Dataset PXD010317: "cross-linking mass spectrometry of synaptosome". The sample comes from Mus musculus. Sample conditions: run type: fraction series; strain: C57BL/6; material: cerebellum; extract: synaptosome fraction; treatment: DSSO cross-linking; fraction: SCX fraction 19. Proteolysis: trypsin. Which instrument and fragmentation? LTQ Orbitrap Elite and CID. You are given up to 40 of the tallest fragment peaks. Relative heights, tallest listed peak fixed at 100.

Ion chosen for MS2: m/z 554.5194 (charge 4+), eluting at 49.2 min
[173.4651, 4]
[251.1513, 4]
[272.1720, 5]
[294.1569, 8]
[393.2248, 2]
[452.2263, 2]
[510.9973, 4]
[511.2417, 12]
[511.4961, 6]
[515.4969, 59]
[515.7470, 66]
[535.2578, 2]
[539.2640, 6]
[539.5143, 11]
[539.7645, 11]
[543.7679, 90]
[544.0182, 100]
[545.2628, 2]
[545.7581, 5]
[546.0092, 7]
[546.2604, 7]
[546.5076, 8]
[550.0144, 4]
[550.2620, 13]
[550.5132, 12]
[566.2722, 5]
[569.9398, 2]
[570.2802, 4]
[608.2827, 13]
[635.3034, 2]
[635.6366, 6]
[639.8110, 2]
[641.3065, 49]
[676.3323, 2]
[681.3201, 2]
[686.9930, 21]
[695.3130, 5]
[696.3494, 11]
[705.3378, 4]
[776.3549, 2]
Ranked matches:
#1 [Carbamyl]-IHVDRGSEEKPTQENNYR [fairly confident, 85%]
#2 something else [doubtful, 15%]
Molecular formula: C91H143N31O34; Theoretical neutral mass: 2214.0414 Da; Precursor error: +3.2 ppm; Share of listed intensity explained: 48%; Backbone bonds with an ion: 10 of 17; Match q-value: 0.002; From protein: Sodium-dependent phosphate transporter 2 (Slc20a2, Q80UP8); Protein positions: 361-378; Organism: Mus musculus; Precursor neutral mass: 2214.048 Da; Order not shown by the fragments: G6-E8, E9-K10, P11-Q13, N16-R18
Peak identities: y(3) 452.2263, y(4) 566.2722, y(5) 695.3130, y(8)²⁺ 511.2417, y(10)²⁺ 639.8110, y(13)²⁺ 776.3549, y(14)³⁺ 569.9398, y(15)³⁺ 608.2827, y(16)³⁺ 641.3065, y(17)³⁺ 686.9930, y(17)⁴⁺ 515.4969, b(2) 294.1569, b(3) 393.2248, p-H2O⁴⁺ 550.0144, p-NH3⁴⁺ 550.2620, y(17)⁴⁺ M+1 515.7470, p-NH3⁴⁺ M+1 550.5132